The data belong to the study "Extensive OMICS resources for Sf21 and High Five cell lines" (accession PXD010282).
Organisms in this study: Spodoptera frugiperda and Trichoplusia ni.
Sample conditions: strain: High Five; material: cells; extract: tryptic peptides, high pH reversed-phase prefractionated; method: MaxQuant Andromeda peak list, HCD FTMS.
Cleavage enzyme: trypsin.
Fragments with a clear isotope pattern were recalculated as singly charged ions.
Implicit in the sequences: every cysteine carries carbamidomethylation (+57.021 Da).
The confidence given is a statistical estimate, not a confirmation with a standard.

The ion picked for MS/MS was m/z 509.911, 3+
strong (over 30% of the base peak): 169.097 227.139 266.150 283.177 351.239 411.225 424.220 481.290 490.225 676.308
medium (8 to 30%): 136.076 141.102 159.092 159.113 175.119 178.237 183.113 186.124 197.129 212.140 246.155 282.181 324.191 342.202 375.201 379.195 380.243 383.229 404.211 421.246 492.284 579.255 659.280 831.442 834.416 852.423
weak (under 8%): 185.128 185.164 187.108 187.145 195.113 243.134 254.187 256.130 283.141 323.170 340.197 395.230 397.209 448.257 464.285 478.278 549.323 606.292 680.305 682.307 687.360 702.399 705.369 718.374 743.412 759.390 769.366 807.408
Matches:
- GLVHAASSEWDEAR, high
Calculated monoisotopic mass: 1526.7114 Da; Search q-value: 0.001; Protein: Tetratricopeptide repeat protein 7B-like (LOC113505762, A0A7E5WV06); Position in protein: 141-154; Measured neutral mass: 1526.711 Da
Ions assigned: 159.092 -> immonium W | 175.119 -> y1 | 246.155 -> y2 | 375.201 -> y3 | 478.278 -> b5 | 490.225 -> y4 | 549.323 -> b6 | 659.280 -> y5-NH3 | 676.308 -> y5 | 705.369 -> b8-H2O | 834.416 -> b9-H2O | 852.423 -> b9